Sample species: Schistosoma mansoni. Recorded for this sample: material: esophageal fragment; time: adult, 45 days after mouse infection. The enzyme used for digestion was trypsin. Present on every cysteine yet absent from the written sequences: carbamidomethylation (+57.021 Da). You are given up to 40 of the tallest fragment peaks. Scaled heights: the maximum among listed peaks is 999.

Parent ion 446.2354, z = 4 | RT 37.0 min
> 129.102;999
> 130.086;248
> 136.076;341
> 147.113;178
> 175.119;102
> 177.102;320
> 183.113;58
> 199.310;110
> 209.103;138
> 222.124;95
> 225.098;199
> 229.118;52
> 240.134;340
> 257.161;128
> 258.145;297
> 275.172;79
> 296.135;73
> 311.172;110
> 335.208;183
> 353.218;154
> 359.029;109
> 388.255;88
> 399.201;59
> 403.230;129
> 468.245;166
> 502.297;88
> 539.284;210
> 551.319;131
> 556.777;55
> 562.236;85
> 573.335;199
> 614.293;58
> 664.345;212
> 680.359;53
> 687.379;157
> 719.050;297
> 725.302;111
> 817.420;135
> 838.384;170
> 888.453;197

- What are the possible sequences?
  EKLDALSHAHEYLQK (secure)

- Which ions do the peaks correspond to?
  129.102 y(1)-H2O | 130.086 y(1)-NH3 | 136.076 imm. Y | 147.113 y(1) | 240.134 b(2)-H2O | 257.161 y(2)-H2O | 258.145 b(2) | 275.172 y(2) | 296.135 internal-SHA | 353.218 b(3)-H2O | 388.255 y(3) | 468.245 b(4)-H2O | 539.284 b(5)-H2O | 551.319 y(4) | 556.777 y(9)(2+) | 680.359 y(5) | 817.420 y(6) | 888.453 y(7)

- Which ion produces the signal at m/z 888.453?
  That peak, m/z 888.453, is y(7): the last 7 residues (AHEYLQK), charge 1+.

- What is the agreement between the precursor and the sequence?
  +1.0 ppm, based on a calculated m/z of 446.2350.

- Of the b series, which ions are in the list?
  b2.